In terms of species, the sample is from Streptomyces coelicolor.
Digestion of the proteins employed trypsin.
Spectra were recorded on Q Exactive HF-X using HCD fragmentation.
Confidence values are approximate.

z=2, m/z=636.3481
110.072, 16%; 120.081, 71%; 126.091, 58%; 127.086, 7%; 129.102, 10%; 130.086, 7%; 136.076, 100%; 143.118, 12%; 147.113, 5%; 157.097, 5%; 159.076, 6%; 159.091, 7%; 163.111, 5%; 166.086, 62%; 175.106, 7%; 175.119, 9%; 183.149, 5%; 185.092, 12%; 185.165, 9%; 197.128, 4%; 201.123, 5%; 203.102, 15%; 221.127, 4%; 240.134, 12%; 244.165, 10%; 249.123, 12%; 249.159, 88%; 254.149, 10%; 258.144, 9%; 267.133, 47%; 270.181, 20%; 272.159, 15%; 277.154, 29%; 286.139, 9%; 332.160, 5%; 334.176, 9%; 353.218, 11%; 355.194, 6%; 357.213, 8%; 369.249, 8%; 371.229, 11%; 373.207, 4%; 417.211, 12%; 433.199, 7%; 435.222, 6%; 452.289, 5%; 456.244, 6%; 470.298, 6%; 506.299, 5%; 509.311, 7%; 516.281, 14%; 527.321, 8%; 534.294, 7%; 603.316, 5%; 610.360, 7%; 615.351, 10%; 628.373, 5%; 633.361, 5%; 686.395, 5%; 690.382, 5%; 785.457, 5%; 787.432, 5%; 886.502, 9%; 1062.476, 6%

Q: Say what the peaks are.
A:
immonium F 120.081
immonium K(ac)-NH3 126.091
immonium Y 136.076
immonium K(ac) 143.118
internal GT 159.076
y1 166.086
internal TT-CO 175.106
internal TT-H2O 185.092
internal TV 201.123
internal TT 203.102
internal GTV-H2O 240.134
internal K[Acetyl]T-CO 244.165
y2-H2O 249.123
a2 249.159
internal K[Acetyl]T-H2O 254.149
internal GTV 258.144
y2 267.133
internal VK[Acetyl] 270.181
internal K[Acetyl]T 272.159
b2 277.154
b3 334.176
internal VK[Acetyl]T-H2O 353.218
internal K[Acetyl]TT-H2O 355.194
internal GTVV 357.213
internal VVK[Acetyl] 369.249
internal VK[Acetyl]T 371.229
internal K[Acetyl]TT 373.207
b4-H2O 417.211
b4 435.222
internal TVVK[Acetyl] 470.298
a5 506.299
b5-H2O 516.281
b5 534.294
b6-H2O 615.351
b6 633.361
b7-H2O 785.457
b8-H2O 886.502

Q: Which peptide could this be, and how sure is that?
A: {"YLGTVVK[Acetyl]TTTF": "firm"}

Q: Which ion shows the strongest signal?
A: m/z 136.076 is immonium Y: the immonium ion of tyrosine.

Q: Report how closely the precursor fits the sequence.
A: The theoretical value, m/z 636.3477, yields a relative error of +0.6 ppm.

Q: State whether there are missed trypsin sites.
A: No.

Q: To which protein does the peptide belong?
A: Polyribonucleotide nucleotidyltransferase (pnp, Q8CJQ6), residues 654 to 664.